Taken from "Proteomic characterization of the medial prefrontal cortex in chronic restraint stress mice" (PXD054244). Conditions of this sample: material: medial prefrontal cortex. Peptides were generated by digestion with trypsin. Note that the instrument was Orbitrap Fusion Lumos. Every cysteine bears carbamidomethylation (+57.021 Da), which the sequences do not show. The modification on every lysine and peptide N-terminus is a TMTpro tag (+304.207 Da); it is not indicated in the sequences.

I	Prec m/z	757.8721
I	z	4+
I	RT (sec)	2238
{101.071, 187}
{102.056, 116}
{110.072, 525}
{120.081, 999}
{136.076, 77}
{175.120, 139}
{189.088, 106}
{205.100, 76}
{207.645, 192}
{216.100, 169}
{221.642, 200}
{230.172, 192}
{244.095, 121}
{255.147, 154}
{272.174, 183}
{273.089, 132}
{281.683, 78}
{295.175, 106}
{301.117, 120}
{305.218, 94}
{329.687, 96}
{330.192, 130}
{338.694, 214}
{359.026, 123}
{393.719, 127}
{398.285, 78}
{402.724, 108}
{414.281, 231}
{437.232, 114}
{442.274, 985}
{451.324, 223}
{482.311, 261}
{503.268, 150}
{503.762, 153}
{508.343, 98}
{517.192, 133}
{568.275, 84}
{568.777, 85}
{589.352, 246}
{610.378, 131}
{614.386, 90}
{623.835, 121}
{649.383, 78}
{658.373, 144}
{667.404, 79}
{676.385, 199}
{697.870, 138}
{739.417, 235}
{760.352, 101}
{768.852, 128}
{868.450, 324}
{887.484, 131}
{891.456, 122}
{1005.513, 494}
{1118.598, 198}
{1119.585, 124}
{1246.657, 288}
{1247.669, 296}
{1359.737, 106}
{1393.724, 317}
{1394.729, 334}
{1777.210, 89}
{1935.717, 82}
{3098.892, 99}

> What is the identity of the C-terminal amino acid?
Arginine, written R.

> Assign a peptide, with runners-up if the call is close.
  HFSQSEDTGNEVFGALHEEQPLPR	90%

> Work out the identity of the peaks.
[(101.071, "imm Q"), (102.056, "imm E"), (110.072, "imm H"), (120.081, "imm F"), (175.120, "y1"), (205.100, "int FG"), (216.100, "int SQ"), (221.642, "b1^2+"), (244.095, "int NE"), (255.147, "y2-17"), (272.174, "y2"), (295.175, "b2^2+"), (301.117, "int GNE"), (305.218, "tag ion"), (329.687, "b3-18^2+"), (338.694, "b3^2+"), (393.719, "b4-18^2+"), (402.724, "b4^2+"), (414.281, "a1"), (437.232, "b5-18^2+"), (442.274, "b1"), (482.311, "y4"), (503.268, "y8^2+"), (568.275, "b7^2+"), (568.777, "b7^2+ M+1"), (589.352, "b2"), (610.378, "y5"), (623.835, "y11^2+"), (658.373, "b3-18"), (676.385, "b3"), (739.417, "y6"), (760.352, "b11-17^2+"), (768.852, "b11^2+"), (868.450, "y7"), (891.456, "b5"), (1005.513, "y8"), (1118.598, "y9"), (1246.657, "y11"), (1247.669, "y11 M+1"), (1393.724, "y12"), (1394.729, "y12 M+1")]